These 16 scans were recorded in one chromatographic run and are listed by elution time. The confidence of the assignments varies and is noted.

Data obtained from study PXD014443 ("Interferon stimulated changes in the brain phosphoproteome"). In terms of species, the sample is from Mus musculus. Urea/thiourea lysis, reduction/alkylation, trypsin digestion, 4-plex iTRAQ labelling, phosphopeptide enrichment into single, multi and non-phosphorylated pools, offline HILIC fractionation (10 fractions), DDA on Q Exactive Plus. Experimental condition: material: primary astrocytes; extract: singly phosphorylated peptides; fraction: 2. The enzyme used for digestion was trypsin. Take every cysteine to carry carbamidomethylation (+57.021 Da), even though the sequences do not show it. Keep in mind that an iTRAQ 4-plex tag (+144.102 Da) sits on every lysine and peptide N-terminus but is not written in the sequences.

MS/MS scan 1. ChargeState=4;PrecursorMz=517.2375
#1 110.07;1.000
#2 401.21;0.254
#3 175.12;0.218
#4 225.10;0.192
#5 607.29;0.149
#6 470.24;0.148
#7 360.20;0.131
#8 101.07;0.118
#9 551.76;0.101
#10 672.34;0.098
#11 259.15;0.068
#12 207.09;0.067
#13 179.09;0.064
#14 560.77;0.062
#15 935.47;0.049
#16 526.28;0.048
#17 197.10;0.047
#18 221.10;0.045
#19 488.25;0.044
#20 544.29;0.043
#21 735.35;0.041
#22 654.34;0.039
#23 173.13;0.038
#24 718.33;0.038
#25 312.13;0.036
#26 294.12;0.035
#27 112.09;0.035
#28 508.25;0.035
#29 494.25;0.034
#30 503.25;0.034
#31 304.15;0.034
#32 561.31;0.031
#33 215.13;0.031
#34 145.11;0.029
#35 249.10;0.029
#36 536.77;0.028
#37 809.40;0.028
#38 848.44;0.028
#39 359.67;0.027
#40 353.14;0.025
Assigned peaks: y1+ +R = 175.12 | y3+ +PE = 401.21 | y5++ +HS(+79.97) = 353.14 | b1+ +N = 259.15 | b2+ +T = 360.20 | b4+ +PS = 544.29 | b5+ +Q = 672.34 | b6+ +H = 809.40 | b9++ +SHS = 560.77 | y4-H3PO4+ = 470.24 | y5-H3PO4+ = 607.29 | y5-H3PO4++ = 304.15 | y6-H3PO4+ = 735.35 | y7-H3PO4+ = 848.44 | y8-H3PO4+ = 935.47 | y9-H3PO4++ = 536.77 | b4-H2O+ = 526.28 | b5-H2O+ = 654.34 | b8-H2O++ = 508.25 | b9-H2O++ = 551.76 | internal HS-CO = 197.10 | internal HS-H2O = 207.09 | internal HS = 225.10 | internal SHS-H2O = 294.12 | internal SHS = 312.13 | Q immonium = 101.07 | H immonium = 110.07 | R-NH3 immonium = 112.09 | tag ion = 145.11
Peptide call: NTPSQHSHSIQHS(+79.97)PER (firm)
Calculated mass: 2064.9249 Da | Bonds covered: 9 of 15 | Observed mass: 2064.921 Da

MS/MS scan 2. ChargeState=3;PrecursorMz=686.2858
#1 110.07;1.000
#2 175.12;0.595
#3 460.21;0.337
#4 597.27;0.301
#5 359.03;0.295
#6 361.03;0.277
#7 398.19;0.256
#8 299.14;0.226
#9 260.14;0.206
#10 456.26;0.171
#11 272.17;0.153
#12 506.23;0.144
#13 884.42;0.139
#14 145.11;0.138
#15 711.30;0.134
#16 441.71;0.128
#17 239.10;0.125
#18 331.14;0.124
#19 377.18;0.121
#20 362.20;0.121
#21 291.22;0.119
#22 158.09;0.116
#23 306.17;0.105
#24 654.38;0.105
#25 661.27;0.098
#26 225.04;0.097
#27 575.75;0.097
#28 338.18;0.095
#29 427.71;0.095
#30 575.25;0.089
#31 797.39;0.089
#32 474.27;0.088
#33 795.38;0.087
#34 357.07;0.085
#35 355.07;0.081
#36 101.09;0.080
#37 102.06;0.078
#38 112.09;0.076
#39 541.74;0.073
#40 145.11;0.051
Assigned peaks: y1+ +R = 175.12 | y3+ +SD = 377.18 | y5+ +HM(+15.99) = 661.27 | y5++ = 331.14 | b1+ +D = 260.14 | b3+ +LT = 474.27 | b4++ +H = 306.17 | y1-NH3+ = 158.09 | y4-CH4SO+ = 460.21 | y5-CH4SO+ = 597.27 | y5-CH4SO++ = 299.14 | y7-CH4SO+ = 797.39 | y8-CH4SO+ = 884.42 | b3-H2O+ = 456.26 | b6-H3PO4+ = 795.38 | b6-H3PO4++ = 398.19 | b7-H3PO4++ = 441.71 | b8-H3PO4++ = 506.23 | internal SLH = 338.18 | E immonium = 102.06 | H immonium = 110.07 | R-NH3 immonium = 112.09 | tag ion = 145.11
Peptide call: DLTHS(+79.97)DSESSLHM(+15.99)SDR (good); else DLTHSDS(+79.97)ESSLHM(+15.99)SDR (speculative)
Calculated mass: 2055.8327 Da | Bonds covered: 6 of 15 | Observed mass: 2055.836 Da

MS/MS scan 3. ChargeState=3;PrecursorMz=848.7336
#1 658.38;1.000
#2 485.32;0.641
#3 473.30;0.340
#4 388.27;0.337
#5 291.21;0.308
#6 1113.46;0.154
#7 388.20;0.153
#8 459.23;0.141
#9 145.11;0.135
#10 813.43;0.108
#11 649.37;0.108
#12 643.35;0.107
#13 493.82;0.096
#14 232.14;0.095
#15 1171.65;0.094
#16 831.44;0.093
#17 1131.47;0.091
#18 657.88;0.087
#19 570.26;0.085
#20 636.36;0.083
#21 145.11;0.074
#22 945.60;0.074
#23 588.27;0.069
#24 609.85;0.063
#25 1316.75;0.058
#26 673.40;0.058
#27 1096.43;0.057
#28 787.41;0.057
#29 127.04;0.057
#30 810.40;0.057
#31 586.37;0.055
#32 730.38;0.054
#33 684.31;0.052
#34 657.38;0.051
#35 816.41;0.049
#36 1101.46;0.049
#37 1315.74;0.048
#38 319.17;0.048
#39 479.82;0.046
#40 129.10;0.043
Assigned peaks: y1+ +K = 291.21 | y2+ +P = 388.27 | y3+ +P = 485.32 | y4+ +T = 586.37 | y5+ +S = 673.40 | y6+ +K = 945.60 | y6++ = 473.30 | y9++ +GTD = 609.85 | y10+ +P = 1315.74 | y10++ = 658.38 | b1+ +S = 232.14 | b2+ +S = 319.17 | y10-H2O++ = 649.37 | b3-H3PO4+ = 388.20 | b4-H3PO4+ = 459.23 | b5-H3PO4+ = 588.27 | b10-H3PO4+ = 1131.47 | internal PGTDK = 643.35 | internal PGTDKS = 730.38 | tag ion = 145.11 | y10+ isotope = 1316.75
Peptide call: SSS(+79.97)AENQEGDPGTDKSTPPK (good)
Calculated mass: 2543.1754 Da | Bonds covered: 10 of 19 | Observed mass: 2543.179 Da

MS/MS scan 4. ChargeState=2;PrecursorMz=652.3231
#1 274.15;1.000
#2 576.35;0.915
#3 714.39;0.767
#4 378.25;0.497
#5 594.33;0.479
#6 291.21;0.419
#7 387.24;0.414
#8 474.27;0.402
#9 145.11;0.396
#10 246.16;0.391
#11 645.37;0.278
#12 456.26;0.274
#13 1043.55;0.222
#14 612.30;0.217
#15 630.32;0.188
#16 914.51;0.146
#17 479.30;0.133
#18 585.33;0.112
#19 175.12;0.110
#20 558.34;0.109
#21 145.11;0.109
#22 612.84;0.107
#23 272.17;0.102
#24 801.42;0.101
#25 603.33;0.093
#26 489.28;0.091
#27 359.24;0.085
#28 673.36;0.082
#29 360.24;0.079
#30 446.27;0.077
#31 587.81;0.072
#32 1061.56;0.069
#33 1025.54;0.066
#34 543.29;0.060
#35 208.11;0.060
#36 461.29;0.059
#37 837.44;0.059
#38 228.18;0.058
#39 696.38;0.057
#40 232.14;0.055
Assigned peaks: y1+ +K = 291.21 | y2+ +S = 378.25 | y3+ +T = 479.30 | y4+ +P = 576.35 | b1+ +E = 274.15 | b2+ +I = 387.24 | b3+ +S = 474.27 | y2-H2O+ = 360.24 | y3-H2O+ = 461.29 | y4-H2O+ = 558.34 | y5-H3PO4+ = 645.37 | b3-H2O+ = 456.26 | b4-H2O+ = 543.29 | b5-H3PO4+ = 630.32 | a1+ = 246.16 | a2+ = 359.24 | a3+ = 446.27 | precursor-H3PO4++ = 603.33 | tag ion = 145.11
Peptide call: EISSS(+79.97)PTSK (good); else EISS(+79.97)SPTSK (speculative)
Calculated mass: 1302.6312 Da | Bonds covered: 7 of 8 | Observed mass: 1302.632 Da

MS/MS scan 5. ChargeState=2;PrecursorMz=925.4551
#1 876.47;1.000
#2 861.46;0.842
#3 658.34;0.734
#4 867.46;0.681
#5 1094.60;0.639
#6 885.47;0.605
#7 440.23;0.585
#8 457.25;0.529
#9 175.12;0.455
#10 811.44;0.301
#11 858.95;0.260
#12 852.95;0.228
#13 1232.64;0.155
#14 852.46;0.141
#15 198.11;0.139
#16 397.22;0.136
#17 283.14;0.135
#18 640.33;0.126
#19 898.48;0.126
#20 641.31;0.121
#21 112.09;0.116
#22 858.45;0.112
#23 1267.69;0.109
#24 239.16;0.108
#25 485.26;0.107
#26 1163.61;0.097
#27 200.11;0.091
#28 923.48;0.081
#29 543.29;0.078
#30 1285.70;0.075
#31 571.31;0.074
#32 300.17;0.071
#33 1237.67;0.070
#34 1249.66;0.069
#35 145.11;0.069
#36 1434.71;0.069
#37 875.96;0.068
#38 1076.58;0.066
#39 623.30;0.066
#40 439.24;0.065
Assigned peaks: y1+ +R = 175.12 | y4+ +PGQ = 457.25 | y8+ = 811.44 | y9+ +S = 898.48 | y11+ +PV = 1094.60 | y4-H2O+ = 439.24 | y4-NH3+ = 440.23 | y8-H2O++ = 397.22 | y11-H2O+ = 1076.58 | y12-H3PO4+ = 1163.61 | b3-NH3+ = 485.26 | b4-H2O+ = 571.31 | b5-H3PO4+ = 658.34 | precursor-H3PO4++ = 876.47 | internal PGQ = 283.14 | R-NH3 immonium = 112.09 | tag ion = 145.11
Peptide call: RNSSS(+79.97)PVSPASVPGQR (good)
Calculated mass: 1848.8965 Da | Bonds covered: 5 of 15 | Observed mass: 1848.896 Da

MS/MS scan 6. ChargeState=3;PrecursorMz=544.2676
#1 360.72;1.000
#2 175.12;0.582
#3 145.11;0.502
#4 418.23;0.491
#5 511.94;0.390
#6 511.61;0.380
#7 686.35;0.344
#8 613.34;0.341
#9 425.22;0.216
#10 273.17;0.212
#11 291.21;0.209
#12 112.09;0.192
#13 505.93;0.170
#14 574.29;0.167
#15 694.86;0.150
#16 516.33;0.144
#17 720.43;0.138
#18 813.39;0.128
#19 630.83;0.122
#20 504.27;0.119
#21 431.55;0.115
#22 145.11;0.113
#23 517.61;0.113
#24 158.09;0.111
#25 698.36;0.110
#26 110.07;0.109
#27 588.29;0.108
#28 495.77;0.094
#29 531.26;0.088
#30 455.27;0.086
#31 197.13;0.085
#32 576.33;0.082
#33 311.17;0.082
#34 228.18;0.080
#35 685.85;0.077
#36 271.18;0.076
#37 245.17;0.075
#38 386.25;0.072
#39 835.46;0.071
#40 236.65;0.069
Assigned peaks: y1+ +R = 175.12 | y4+ +CKL = 720.43 | y4++ = 360.72 | y5+ +D = 835.46 | y5++ = 418.23 | b1+ +Q = 273.17 | b2+ +L = 386.25 | y1-NH3+ = 158.09 | y2-NH3+ = 271.18 | y7-NH3++ = 531.26 | y8-H3PO4++ = 574.29 | y9-H3PO4++ = 630.83 | b3-H3PO4+ = 455.27 | b5-H3PO4+ = 698.36 | b6-H3PO4+ = 813.39 | a1+ = 245.17 | precursor-H3PO4+++ = 511.61 | R-NH3 immonium = 112.09 | tag ion = 145.11 | precursor-H3PO4+++ isotope = 511.94
Peptide call: QLS(+79.97)QDDCKLR (firm)
Calculated mass: 1629.7789 Da | Bonds covered: 5 of 9 | Observed mass: 1629.781 Da

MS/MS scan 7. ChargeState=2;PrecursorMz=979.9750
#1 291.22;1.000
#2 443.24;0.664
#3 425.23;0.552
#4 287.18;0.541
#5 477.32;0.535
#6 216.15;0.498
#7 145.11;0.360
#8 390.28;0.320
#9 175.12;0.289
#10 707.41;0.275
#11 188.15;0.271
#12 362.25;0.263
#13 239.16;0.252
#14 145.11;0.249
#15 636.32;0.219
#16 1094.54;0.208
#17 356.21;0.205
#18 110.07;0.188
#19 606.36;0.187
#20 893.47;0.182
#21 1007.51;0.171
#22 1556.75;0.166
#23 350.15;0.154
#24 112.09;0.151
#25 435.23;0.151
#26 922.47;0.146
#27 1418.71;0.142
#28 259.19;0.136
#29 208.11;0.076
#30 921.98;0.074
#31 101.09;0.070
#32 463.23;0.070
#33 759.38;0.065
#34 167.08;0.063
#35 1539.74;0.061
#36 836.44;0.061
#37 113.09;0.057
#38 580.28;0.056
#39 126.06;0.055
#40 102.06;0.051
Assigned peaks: y1+ +K = 291.22 | y2+ +V = 390.28 | y3+ +S = 477.32 | y4+ +E = 606.36 | y5+ +T = 707.41 | y6+ +E = 836.44 | y7+ +G = 893.47 | y8+ +N = 1007.51 | y9+ +S = 1094.54 | y12+ +PNL = 1418.71 | b1+ +A = 216.15 | b2+ +A = 287.18 | b3-H2O+ = 356.21 | b4-H3PO4+ = 443.24 | a1+ = 188.15 | a2+ = 259.19 | E immonium = 102.06 | tag ion = 145.11
Peptide call: AASS(+79.97)PNLSNGETESVK (tentative); else AAS(+79.97)SPNLSNGETESVK (tentative)
Observed mass: 1957.935 Da

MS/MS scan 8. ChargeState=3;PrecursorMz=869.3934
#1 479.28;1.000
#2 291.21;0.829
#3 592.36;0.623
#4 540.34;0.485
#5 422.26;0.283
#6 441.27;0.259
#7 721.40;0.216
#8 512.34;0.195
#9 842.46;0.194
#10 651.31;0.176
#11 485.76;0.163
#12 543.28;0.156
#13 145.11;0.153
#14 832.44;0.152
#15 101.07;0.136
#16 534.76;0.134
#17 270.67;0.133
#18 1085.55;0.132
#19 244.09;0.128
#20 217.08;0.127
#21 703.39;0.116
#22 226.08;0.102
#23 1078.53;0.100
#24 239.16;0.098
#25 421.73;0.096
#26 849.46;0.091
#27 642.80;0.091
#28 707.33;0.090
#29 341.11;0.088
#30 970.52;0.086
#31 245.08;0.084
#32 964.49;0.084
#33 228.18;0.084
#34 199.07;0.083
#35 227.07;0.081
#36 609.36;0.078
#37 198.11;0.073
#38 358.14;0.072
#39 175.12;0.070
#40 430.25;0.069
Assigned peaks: y1+ +K = 291.21 | y2+ +M = 422.26 | y3+ +G = 479.28 | y4+ +L = 592.36 | y5+ +E = 721.40 | y6+ +Q = 849.46 | y7+ +D = 964.49 | y8+ +N = 1078.53 | y5-H2O+ = 703.39 | y6-NH3+ = 832.44 | b3-H3PO4+ = 441.27 | b4-H3PO4+ = 540.34 | b4-H3PO4++ = 270.67 | b5-H2O+ = 707.33 | b7-H3PO4+ = 842.46 | b7-H3PO4++ = 421.73 | b8-H3PO4+ = 970.52 | b8-H3PO4++ = 485.76 | b9-H3PO4+ = 1085.55 | b9-H3PO4++ = 543.28 | b11-H3PO4++ = 651.31 | internal DT-H2O = 199.07 | internal DT = 217.08 | internal DE-H2O = 227.07 | internal QD = 244.09 | internal DE = 245.08 | internal NQD = 358.14 | Q immonium = 101.07 | tag ion = 145.11
Peptide call: RAS(+79.97)VSTNQDTDENDQELGMK (good)
Calculated mass: 2605.1571 Da | Bonds covered: 8 of 19 | Observed mass: 2605.158 Da

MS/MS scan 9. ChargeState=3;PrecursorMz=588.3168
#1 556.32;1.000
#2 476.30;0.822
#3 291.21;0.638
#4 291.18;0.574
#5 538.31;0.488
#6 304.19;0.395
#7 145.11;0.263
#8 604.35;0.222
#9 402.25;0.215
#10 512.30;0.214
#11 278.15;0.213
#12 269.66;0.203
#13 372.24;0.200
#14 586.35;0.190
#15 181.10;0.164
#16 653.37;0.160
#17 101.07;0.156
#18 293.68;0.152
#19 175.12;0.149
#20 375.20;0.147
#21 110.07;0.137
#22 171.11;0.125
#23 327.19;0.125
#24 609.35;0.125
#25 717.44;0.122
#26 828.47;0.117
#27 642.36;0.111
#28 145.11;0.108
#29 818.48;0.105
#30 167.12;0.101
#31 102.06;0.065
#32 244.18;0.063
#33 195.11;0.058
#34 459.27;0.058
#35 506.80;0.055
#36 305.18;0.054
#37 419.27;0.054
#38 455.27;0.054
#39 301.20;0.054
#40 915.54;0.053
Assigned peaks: y1+ +K = 291.21 | y2+ +Q = 419.27 | y3+ +G = 476.30 | y4+ +Q = 604.35 | y5+ +I = 717.44 | y6+ +T = 818.48 | y7+ +P = 915.54 | y8++ +P = 506.80 | b1+ +V = 244.18 | b2+ +Q = 372.24 | y2-NH3+ = 402.25 | y3-NH3+ = 459.27 | y4-H2O+ = 586.35 | b3-H2O+ = 455.27 | b4-H3PO4+ = 556.32 | b5-H3PO4+ = 653.37 | internal PP-CO = 167.12 | internal PP = 195.11 | Q immonium = 101.07 | tag ion = 145.11
Peptide call: VQTT(+79.97)PPPTIQGQK (tentative); else VQT(+79.97)TPPPTIQGQK (speculative)
Observed mass: 1761.929 Da

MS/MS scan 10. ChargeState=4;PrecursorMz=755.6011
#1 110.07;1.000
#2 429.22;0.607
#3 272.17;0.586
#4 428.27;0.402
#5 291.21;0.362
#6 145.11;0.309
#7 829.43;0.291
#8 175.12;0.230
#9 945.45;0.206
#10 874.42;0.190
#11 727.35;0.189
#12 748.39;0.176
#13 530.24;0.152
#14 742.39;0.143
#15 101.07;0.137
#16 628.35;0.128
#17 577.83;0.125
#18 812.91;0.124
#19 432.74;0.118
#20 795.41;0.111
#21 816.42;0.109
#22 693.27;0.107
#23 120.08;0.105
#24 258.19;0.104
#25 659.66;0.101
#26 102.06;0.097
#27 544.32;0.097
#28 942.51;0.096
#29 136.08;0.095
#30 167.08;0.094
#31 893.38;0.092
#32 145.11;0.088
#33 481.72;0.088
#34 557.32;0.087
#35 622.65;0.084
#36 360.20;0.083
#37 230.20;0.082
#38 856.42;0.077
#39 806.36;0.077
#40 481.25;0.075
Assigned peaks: y1+ +R = 175.12 | y2+ +P = 272.17 | b1+ +I = 258.19 | b7++ = 577.83 | b10++ +PED = 748.39 | b11++ +E = 812.91 | b12++ +S = 856.42 | b14+++ +HQ = 659.66 | y7-H3PO4+ = 727.35 | y8-H3PO4+ = 874.42 | y9-H3PO4+ = 945.45 | a1+ = 230.20 | Q immonium = 101.07 | E immonium = 102.06 | H immonium = 110.07 | F immonium = 120.08 | Y immonium = 136.08 | tag ion = 145.11
Peptide call: IFYGEKQPEDESHQAFSQNGS(+79.97)PR (good); else IFYGEKQPEDESHQAFS(+79.97)QNGSPR (speculative)
Calculated mass: 3018.3753 Da | Bonds covered: 8 of 22 | Observed mass: 3018.375 Da

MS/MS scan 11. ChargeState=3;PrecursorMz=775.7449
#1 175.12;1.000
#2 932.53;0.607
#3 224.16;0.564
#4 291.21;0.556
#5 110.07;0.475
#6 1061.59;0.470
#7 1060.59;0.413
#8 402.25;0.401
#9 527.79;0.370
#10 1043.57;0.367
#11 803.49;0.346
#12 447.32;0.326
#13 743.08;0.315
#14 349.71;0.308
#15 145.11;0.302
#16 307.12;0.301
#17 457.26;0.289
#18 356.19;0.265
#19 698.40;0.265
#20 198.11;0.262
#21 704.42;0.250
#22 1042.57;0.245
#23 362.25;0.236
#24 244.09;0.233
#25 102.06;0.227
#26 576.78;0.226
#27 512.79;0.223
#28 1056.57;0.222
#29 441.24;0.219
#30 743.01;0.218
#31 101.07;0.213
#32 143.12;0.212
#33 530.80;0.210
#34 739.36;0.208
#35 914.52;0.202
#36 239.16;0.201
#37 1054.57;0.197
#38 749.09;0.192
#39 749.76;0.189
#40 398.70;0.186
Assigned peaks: y1+ +R = 175.12 | y2+ +K = 447.32 | y2++ = 224.16 | y4+ +QE = 704.42 | y5+ +V = 803.49 | y5++ = 402.25 | y6+ +E = 932.53 | y7+ +Q = 1060.59 | y7++ = 530.80 | b5+ = 739.36 | b6++ +G = 398.70 | b9++ +IEN = 576.78 | y6-H2O+ = 914.52 | y7-H2O+ = 1042.57 | y7-NH3+ = 1043.57 | b3-H3PO4+ = 457.26 | b6-H3PO4+ = 698.40 | b6-H3PO4++ = 349.71 | b9-H3PO4+ = 1054.57 | b9-H3PO4++ = 527.79 | precursor-H3PO4+++ = 743.08 | internal EN = 244.09 | Q immonium = 101.07 | E immonium = 102.06 | tag ion = 145.11 | y7+ isotope = 1061.59
Peptide call: RSS(+79.97)AIGIENIQEVQEKR (tentative); else RS(+79.97)SAIGIENIQEVQEKR (tentative)
Observed mass: 2324.213 Da

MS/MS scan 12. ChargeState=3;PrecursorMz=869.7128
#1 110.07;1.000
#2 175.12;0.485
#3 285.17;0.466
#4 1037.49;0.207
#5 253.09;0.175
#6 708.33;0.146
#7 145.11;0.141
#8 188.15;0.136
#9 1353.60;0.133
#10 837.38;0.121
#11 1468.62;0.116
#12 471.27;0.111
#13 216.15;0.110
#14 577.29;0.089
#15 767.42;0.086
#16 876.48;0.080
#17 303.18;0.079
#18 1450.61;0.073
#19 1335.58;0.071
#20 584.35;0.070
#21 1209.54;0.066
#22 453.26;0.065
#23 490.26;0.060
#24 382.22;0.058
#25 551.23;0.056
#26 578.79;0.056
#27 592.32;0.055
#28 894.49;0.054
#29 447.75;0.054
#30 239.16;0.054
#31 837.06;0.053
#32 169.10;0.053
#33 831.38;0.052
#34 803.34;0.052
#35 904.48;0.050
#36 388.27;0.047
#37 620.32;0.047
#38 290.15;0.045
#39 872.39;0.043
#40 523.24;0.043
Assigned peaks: y1+ +R = 175.12 | y2+ +D = 290.15 | y4+ +SL = 490.26 | y5+ +S = 577.29 | y6+ +M = 708.33 | y7+ +E = 837.38 | y9+ +SL = 1037.49 | y11+ +GD = 1209.54 | y13+ +GS = 1353.60 | y14+ +D = 1468.62 | y15++ +H = 803.34 | b1+ +A = 216.15 | b4+ +S(+79.97)PA = 551.23 | y13-H2O+ = 1335.58 | y14-H2O+ = 1450.61 | b2-H3PO4+ = 285.17 | b3-H3PO4+ = 382.22 | b4-H3PO4+ = 453.26 | b8-H3PO4+ = 767.42 | b9-H3PO4+ = 904.48 | b11-H3PO4++ = 578.79 | a1+ = 188.15 | a4+ = 523.24 | precursor-H3PO4+++ = 837.06 | internal PA = 169.10 | internal HD = 253.09 | H immonium = 110.07 | tag ion = 145.11
Peptide call: AS(+79.97)PALGSGHHDGSGDSLEMSSLDR (tentative); else ASPALGS(+79.97)GHHDGSGDSLEMSSLDR (speculative)
Observed mass: 2606.117 Da

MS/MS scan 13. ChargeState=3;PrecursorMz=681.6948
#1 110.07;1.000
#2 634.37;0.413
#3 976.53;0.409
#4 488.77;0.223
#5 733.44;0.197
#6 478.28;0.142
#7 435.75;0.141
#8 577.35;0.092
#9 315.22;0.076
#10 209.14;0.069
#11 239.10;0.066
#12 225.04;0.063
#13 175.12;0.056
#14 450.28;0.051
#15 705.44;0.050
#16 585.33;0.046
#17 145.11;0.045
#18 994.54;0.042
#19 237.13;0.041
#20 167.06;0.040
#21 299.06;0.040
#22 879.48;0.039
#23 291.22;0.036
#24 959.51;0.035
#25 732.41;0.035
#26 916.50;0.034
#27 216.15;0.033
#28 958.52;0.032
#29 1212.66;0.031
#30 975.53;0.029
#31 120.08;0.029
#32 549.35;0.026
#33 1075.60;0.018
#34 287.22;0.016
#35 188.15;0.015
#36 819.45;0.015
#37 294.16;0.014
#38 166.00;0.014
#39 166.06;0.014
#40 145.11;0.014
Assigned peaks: y1+ +R = 175.12 | b1+ +A = 216.15 | b2+ +V = 315.22 | b3+ +Y = 478.28 | b4+ +V = 577.35 | b5+ +G = 634.37 | b6+ +V = 733.44 | b7++ +H = 435.75 | y5-H3PO4+ = 732.41 | y6-H3PO4+ = 879.48 | y7-H3PO4+ = 976.53 | y7-H3PO4++ = 488.77 | y8-H3PO4+ = 1075.60 | y9-H3PO4+ = 1212.66 | a1+ = 188.15 | a2+ = 287.22 | a3+ = 450.28 | a4+ = 549.35 | a6+ = 705.44 | internal VH-CO = 209.14 | internal VH = 237.13 | internal GVH = 294.16 | H immonium = 110.07 | F immonium = 120.08 | tag ion = 145.11
Peptide call: AVYVGVHVPFSKES(+79.97)R (tentative); else AVYVGVHVPFS(+79.97)KESR (tentative)
Observed mass: 2042.063 Da

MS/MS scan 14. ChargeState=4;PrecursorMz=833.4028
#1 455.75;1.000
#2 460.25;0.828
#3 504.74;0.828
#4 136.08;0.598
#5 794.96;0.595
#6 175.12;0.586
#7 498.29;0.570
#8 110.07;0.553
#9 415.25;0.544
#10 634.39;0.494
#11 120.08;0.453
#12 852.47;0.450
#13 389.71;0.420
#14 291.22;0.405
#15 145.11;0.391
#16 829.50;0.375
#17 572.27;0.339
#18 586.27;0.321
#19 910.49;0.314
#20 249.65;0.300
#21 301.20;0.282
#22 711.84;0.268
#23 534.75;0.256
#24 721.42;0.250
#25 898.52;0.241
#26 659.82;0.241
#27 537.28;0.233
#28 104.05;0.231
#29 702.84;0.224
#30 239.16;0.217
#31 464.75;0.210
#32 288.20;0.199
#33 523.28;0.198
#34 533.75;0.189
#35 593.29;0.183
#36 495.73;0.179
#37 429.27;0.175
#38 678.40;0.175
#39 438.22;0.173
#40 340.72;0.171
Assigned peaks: y1+ +R = 175.12 | y4+ +PST = 460.25 | y6+ +PK = 829.50 | y6++ = 415.25 | b2+ +QR = 429.27 | b7++ = 504.74 | b8++ +Y = 586.27 | y7-H3PO4+ = 898.52 | y9-H3PO4++ = 634.39 | y11-H3PO4++ = 721.42 | y12-H3PO4++ = 794.96 | y13-H3PO4++ = 852.47 | b3-H3PO4+ = 498.29 | b3-H3PO4++ = 249.65 | b6-H2O++ = 438.22 | b7-H3PO4+ = 910.49 | b7-H3PO4++ = 455.75 | b7-H2O++ = 495.73 | b8-H3PO4++ = 537.28 | b10-H3PO4++ = 659.82 | M immonium = 104.05 | F immonium = 120.08 | Y immonium = 136.08 | tag ion = 145.11
Peptide call: QRS(+79.97)PLSDYMNLDFSSPKS(+79.97)PKPSTR (firm)
Calculated mass: 3329.5882 Da | Bonds covered: 6 of 23 | Observed mass: 3329.582 Da

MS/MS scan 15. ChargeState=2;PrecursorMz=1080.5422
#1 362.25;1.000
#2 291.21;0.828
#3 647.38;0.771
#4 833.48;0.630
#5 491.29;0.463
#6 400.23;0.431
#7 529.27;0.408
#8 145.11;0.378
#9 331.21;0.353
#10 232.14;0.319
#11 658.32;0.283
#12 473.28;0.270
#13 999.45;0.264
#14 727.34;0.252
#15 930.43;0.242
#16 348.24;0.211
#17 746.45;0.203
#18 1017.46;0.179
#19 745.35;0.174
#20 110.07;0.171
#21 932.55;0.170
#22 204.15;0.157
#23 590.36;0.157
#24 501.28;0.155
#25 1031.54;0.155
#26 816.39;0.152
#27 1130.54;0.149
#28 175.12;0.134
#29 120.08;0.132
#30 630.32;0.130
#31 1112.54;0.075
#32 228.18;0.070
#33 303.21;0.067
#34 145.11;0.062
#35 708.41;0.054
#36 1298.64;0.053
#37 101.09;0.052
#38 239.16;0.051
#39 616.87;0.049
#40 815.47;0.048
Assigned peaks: y1+ +K = 291.21 | y2+ +A = 362.25 | y3+ +E = 491.29 | y4+ +V = 590.36 | y5+ +G = 647.38 | y6+ +V = 746.45 | y7+ +S = 833.48 | y8+ +V = 932.55 | b1+ +S = 232.14 | b2+ +V = 331.21 | y3-H2O+ = 473.28 | y7-H2O+ = 815.47 | b3-H3PO4+ = 400.23 | b4-H3PO4+ = 529.27 | b5-H3PO4+ = 658.32 | b6-H3PO4+ = 745.35 | b7-H3PO4+ = 816.39 | b8-H3PO4+ = 930.43 | b9-H3PO4+ = 1017.46 | b10-H3PO4+ = 1130.54 | a1+ = 204.15 | a2+ = 303.21 | precursor-H3PO4++ = 1031.54 | tag ion = 145.11
Peptide call: SVS(+79.97)EESANSLVSVGVEAK (firm)
Calculated mass: 2159.0602 Da | Bonds covered: 10 of 17 | Observed mass: 2159.070 Da

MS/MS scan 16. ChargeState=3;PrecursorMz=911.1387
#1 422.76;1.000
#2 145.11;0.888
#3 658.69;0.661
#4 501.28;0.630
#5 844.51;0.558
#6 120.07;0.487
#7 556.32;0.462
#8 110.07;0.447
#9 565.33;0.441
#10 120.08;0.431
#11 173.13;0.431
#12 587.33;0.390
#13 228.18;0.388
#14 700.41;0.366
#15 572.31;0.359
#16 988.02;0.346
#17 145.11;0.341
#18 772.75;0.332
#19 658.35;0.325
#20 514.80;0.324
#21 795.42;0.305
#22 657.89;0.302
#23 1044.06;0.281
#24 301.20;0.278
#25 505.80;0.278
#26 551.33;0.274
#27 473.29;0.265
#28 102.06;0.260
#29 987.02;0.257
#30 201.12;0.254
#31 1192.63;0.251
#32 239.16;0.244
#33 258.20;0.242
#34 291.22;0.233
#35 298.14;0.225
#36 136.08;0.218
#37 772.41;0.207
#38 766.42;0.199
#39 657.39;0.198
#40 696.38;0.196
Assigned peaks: y1+ +T = 120.07 | b1+ +L = 258.20 | b3+ +NE = 501.28 | b4+ +A = 572.31 | b5+ +K = 844.51 | b5++ = 422.76 | b7++ +PS = 514.80 | b8++ +T = 565.33 | b10++ +IA = 657.39 | y1-H2O+ = 102.06 | b7-H2O++ = 505.80 | b8-H2O++ = 556.32 | b16-H3PO4++ = 987.02 | a3+ = 473.29 | internal NEAK = 587.33 | tag ion = 145.11 | b10++ isotope = 657.89
Peptide call: LNEAKPSTIATSMRDS(+79.97)LIDSLT (tentative); else LNEAKPSTIATS(+79.97)MRDSLIDSLT (speculative); else LNEAKPSTIAT(+79.97)SMRDSLIDSLT (speculative)
Observed mass: 2730.394 Da